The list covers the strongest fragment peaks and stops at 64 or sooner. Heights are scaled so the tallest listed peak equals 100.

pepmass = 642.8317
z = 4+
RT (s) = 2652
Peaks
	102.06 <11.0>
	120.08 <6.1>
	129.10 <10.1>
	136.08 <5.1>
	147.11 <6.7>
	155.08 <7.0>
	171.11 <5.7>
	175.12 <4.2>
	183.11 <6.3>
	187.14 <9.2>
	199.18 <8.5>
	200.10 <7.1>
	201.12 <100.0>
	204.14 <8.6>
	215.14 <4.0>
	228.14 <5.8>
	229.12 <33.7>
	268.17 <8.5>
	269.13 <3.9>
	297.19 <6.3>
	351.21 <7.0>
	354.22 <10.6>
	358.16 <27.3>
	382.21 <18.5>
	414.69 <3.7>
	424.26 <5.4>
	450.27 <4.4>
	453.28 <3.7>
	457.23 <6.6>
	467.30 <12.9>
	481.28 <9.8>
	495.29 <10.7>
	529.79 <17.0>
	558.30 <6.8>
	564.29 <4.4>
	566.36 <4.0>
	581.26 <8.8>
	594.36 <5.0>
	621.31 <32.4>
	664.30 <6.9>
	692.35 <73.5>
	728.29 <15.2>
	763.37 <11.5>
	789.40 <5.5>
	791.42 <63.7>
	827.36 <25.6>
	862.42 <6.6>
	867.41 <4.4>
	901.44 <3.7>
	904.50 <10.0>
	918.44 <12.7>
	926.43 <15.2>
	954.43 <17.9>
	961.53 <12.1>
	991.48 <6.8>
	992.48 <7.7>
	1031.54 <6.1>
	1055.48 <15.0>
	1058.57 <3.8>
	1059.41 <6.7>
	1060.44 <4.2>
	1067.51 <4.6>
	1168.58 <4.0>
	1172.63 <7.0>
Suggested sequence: KEITTSEEIAQVATISAN(-nh3)GDSHVGK
Est. probability: 35%
Lower-ranked matches: none of these 65%
Annotated peaks: [(102.06, "immonium E"), (129.10, "y_1-H2O"), (147.11, "y_1"), (204.14, "y_2"), (692.35, "b_13-NH3 2+"), (789.40, "b_7"), (867.41, "y_9"), (918.44, "b_8"), (954.43, "y_10"), (1067.51, "y_11")]

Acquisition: The origin of the sample is Saccharomyces cerevisiae. Experimental condition: material: mitochondria; genotype: fmp40 deletion; method: Orbitrap Exploris 480, DDA positive mode. The protease used was trypsin. The data were collected using HCD fragmentation.